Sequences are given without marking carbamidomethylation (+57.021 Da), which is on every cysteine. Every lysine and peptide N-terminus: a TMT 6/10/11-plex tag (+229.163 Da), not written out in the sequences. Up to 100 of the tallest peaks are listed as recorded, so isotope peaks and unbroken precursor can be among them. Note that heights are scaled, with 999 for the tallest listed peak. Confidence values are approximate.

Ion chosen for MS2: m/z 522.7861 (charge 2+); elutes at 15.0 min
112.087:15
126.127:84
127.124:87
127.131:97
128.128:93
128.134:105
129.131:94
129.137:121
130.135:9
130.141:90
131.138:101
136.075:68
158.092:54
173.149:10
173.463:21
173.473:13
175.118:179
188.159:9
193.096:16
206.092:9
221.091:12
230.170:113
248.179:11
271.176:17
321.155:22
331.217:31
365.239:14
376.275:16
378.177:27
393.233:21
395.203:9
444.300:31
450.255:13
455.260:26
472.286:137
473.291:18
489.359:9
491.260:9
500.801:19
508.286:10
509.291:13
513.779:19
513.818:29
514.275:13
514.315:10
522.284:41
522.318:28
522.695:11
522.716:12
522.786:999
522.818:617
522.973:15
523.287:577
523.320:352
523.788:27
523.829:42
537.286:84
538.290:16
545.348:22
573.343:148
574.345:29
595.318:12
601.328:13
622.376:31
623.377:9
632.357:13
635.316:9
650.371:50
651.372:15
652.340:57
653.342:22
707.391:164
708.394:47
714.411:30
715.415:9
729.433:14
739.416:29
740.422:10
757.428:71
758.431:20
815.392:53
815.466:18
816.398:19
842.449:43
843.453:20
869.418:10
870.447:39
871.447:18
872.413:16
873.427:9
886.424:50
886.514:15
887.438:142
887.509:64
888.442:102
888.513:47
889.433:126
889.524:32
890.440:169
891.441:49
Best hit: YGSIGYR 99%
PTMs: only the fixed ones | Theoretical neutral mass: 1043.5603 Da | Precursor mass error: -2.5 ppm | Matched intensity: 56% | Backbone bonds with an ion: 6 of 6 | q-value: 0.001 | Source protein: Phenylalanine--tRNA ligase alpha subunit (CTHT_0027130, G0S6W7) | Protein positions: 295-301 | Observed mass: 1043.558 Da | Residues whose order the peaks leave open: none
Peaks accounted for: 522.786 = prec^2+ | 523.287 = prec^2+ M+1 | 175.118 = y1 | 707.391 = b5 | 129.137 = reporter | 230.170 = cleaved tag | 128.134 = reporter | 131.138 = reporter | 127.131 = reporter | 129.131 = reporter | 128.128 = reporter | 130.141 = reporter | 127.124 = reporter | 126.127 = reporter | 537.286 = b3 | 136.075 = immonium Y | 652.340 = y6 | 158.092 = y1-NH3 | 650.371 = b4 | 708.394 = b5 M+1 | 870.447 = b6 | 622.376 = a4 | 378.177 = y3-NH3 | 523.788 = prec^2+ M+2 | 321.155 = y2-NH3 | 653.342 = y6 M+1 | 393.233 = b1 | 513.779 = prec-H2O^2+ | 871.447 = b6 M+1 | 538.290 = b3 M+1 | 651.372 = b4 M+1 | 112.087 = immonium R-NH3 | 365.239 = a1 | 632.357 = b4-H2O | 514.275 = prec-NH3^2+ | 450.255 = b2 | 509.291 = a3 | 595.318 = y5 | 508.286 = y4 | 395.203 = y3 | 491.260 = y4-NH3 | 130.135 = reporter | 623.377 = a4 M+1 | 635.316 = y6-NH3

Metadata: Derived from Thermochaetoides thermophila. Sample details: strain: CGMCC 3.17990; material: mycelium; medium: CCM medium; time: 3 days growth; temperature: 30, 50 and 55 °C mixed in one TMT set; fraction: 2. Proteins were subjected to digestion with trypsin. Spectra from Q Exactive Plus, fragmentation method HCD.